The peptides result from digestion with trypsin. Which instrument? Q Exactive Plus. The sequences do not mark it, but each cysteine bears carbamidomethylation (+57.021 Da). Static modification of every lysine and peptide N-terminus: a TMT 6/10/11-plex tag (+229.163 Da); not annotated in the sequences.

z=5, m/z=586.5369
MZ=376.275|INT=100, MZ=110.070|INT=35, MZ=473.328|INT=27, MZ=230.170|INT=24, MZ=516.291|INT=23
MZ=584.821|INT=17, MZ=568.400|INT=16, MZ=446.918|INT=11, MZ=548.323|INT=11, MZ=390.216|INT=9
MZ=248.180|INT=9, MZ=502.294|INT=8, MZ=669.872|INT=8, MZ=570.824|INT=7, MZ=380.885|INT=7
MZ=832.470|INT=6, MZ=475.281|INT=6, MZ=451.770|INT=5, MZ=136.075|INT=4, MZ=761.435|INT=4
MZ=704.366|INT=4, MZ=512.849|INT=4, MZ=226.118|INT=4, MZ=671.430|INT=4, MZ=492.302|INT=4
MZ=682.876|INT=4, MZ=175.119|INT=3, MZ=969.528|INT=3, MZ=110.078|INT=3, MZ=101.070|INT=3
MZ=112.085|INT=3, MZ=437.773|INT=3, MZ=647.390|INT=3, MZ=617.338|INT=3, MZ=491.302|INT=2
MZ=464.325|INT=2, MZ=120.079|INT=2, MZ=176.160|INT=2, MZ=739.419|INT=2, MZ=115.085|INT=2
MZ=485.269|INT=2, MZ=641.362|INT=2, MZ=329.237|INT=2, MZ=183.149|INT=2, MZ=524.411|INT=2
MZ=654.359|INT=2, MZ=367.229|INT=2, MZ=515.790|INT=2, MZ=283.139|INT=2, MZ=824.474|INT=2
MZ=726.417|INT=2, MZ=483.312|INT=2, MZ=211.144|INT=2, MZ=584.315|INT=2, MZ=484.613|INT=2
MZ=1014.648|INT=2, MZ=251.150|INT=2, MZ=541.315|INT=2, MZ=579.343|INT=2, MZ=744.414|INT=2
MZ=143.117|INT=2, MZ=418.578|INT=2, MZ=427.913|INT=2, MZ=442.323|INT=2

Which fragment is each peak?
- y1, 376.28
- y2, 491.30
- y3, 548.32
- y4, 647.39
- y5, 761.44
- y6, 832.47
- y7, 969.53
- y7++, 485.27
- y10++, 654.36
- y11++, 682.88
- y12++, 739.42
- y14++, 824.47
- b4++, 451.77
- b5++, 516.29
- b6++, 584.82
- b6+++, 390.22
- b7++, 641.36
- b7+++, 427.91
- b8++, 669.87
- b8+++, 446.92
- b9++, 726.42
- b9+++, 484.61
- b11+++, 541.32
- y5-NH3, 744.41
- int PQ, 226.12
- int HL, 251.15
- int GPQ, 283.14
- Imm-Q, 101.07
- Imm-H, 110.07
- whole tag, 230.17

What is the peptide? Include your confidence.
KGEEEHLGILGPQLHANVGDK
How sure: very strong, 99%

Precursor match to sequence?
We calculate m/z 586.5360, so the error is +1.5 ppm.

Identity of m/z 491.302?
The ion y2 gives the peak at m/z 491.302; it corresponds to the last 2 residues (DK), charge 1+.